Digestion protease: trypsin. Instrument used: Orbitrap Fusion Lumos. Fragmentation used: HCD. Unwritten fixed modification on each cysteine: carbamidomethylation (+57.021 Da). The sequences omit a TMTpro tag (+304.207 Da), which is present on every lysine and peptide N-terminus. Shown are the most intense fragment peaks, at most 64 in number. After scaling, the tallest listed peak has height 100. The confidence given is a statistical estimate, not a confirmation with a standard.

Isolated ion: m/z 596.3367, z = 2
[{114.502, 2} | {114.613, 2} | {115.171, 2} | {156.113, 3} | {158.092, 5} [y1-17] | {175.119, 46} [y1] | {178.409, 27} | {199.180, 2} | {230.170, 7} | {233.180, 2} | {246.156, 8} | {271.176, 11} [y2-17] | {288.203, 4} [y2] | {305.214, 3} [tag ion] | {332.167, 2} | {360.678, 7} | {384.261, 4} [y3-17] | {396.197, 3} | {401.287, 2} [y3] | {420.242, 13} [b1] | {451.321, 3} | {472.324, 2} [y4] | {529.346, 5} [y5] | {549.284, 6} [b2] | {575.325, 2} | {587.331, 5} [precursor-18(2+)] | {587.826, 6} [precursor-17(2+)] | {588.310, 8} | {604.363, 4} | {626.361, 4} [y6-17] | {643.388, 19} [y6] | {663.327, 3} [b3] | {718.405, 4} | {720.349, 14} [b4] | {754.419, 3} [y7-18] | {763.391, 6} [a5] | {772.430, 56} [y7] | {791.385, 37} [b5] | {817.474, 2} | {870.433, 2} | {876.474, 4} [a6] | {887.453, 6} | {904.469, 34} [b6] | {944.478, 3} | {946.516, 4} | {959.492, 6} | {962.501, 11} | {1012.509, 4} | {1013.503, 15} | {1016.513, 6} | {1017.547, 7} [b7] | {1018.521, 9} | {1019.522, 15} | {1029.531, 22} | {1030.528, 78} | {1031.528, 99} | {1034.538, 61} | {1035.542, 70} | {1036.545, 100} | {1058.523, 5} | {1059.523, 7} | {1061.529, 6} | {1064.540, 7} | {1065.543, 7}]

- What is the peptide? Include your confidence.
  DENGALIR, 99%

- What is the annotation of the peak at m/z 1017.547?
  m/z 1017.547: b7, the first 7 residues (DENGALI), charge 1+.